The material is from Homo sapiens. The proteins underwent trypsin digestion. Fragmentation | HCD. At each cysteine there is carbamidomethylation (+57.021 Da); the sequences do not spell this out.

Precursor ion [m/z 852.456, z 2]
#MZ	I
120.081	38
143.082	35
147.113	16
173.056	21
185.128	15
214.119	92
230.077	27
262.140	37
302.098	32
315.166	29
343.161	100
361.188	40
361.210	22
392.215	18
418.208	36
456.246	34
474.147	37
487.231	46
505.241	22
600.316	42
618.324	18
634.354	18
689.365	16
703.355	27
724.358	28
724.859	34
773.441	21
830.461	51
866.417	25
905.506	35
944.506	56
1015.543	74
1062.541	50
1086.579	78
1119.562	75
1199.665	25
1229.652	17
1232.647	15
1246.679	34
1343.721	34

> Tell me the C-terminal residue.
Lysine [K].

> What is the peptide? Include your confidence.
[Carbamyl]-VAFGSLAANGPTTLVDK, very high, 99%

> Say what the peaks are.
{"120.081": "imm F", "143.082": "b1", "147.113": "y1", "185.128": "int(LA)", "214.119": "b2", "262.140": "y2", "361.188": "b3", "361.210": "y3", "418.208": "b4", "487.231": "b5-H2O", "505.241": "b5", "600.316": "b6-H2O", "618.324": "b6", "689.365": "b7", "773.441": "y7", "830.461": "y8", "944.506": "y9", "1015.543": "y10", "1086.579": "y11", "1199.665": "y12"}

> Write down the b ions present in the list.
b1, b2, b3, b4, b5, b6 and b7.

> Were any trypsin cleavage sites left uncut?
No.